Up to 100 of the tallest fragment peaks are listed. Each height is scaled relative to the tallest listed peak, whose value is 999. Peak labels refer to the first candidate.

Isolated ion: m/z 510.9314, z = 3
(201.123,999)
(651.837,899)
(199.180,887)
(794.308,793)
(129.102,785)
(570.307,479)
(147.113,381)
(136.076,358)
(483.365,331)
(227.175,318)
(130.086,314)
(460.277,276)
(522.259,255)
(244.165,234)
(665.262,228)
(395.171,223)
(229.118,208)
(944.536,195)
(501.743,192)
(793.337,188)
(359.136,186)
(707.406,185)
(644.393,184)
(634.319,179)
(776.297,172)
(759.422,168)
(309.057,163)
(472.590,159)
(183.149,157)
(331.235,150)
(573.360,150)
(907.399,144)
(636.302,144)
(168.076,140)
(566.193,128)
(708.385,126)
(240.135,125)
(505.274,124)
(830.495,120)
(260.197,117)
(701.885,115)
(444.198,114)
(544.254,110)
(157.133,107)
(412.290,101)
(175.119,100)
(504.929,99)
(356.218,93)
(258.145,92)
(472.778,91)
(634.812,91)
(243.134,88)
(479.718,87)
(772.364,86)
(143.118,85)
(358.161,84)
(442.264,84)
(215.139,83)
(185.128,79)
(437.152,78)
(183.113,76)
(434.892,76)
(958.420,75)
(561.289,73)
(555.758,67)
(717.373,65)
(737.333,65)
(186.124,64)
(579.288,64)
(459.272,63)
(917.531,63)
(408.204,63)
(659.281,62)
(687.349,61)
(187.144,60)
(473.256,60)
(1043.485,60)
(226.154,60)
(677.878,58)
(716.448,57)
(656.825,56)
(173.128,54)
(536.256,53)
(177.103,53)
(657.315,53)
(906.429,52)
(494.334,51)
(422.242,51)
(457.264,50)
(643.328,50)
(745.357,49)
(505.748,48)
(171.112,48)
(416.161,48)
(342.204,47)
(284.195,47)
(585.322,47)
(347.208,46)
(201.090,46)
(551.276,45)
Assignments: none
Call: unknown
Measured neutral mass: 1529.772 Da

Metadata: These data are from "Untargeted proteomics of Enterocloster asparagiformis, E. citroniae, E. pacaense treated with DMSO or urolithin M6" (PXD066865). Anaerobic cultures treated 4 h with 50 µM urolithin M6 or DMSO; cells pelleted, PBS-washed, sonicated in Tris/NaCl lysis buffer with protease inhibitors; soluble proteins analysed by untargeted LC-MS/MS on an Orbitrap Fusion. The peptides result from digestion with trypsin. For these measurements the instrument was Orbitrap Fusion.